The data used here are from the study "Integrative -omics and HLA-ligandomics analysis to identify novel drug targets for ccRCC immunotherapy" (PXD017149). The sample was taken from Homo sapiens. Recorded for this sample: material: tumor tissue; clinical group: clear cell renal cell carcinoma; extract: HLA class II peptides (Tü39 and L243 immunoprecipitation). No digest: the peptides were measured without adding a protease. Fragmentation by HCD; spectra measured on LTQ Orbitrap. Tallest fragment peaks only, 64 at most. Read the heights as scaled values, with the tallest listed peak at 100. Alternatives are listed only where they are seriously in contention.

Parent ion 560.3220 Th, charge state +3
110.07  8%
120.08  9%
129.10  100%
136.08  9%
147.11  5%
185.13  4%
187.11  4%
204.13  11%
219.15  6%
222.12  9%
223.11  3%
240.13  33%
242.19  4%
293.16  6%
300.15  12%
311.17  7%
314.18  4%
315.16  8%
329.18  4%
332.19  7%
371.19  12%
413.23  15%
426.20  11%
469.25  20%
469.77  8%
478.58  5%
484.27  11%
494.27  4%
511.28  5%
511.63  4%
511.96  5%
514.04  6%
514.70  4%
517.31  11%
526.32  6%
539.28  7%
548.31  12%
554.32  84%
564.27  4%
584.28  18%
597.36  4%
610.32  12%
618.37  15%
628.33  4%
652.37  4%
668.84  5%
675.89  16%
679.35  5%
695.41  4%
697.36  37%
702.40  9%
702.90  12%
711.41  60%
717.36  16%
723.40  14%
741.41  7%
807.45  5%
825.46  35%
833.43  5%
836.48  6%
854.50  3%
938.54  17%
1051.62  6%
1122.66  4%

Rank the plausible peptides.
EKADIALIKIDHQGK
Estimated probability: 0.99
Next best: none found

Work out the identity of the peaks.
[(147.11, "y1"), (204.13, "y2"), (332.19, "y3"), (469.25, "y4"), (584.28, "y5"), (697.36, "y6"), (825.46, "y7"), (413.23, "y7++"), (938.54, "y8"), (469.77, "y8++"), (1051.62, "y9"), (526.32, "y9++"), (1122.66, "y10"), (618.37, "y11++"), (675.89, "y12++"), (711.41, "y13++"), (329.18, "b3"), (628.33, "b6"), (741.41, "b7"), (854.50, "b8"), (129.10, "y1-H2O"), (187.11, "y2-NH3"), (314.18, "y3-H2O"), (315.16, "y3-NH3"), (679.35, "y6-H2O"), (807.45, "y7-H2O"), (517.31, "y9-H2O++"), (702.40, "y13-H2O++"), (702.90, "y13-NH3++"), (240.13, "b2-H2O"), (311.17, "b3-H2O"), (426.20, "b4-H2O"), (539.28, "b5-H2O"), (610.32, "b6-H2O"), (723.40, "b7-H2O"), (836.48, "b8-H2O"), (554.32, "parent-H2O+++"), (185.13, "internal IA"), (242.19, "internal IK"), (300.15, "internal ADI"), (371.19, "internal ADIA"), (110.07, "Imm-H")]

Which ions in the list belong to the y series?
y1, y2, y3, y4, y5, y6, y7, y8, y9, y10, y11, y12 and y13.

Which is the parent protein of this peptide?
Serine protease HTRA1 (HTRA1, Q92743), residues 247 to 261.

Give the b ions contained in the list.
b3, b6, b7 and b8.

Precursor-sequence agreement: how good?
Error +1.7 ppm vs. calculated m/z 560.3211.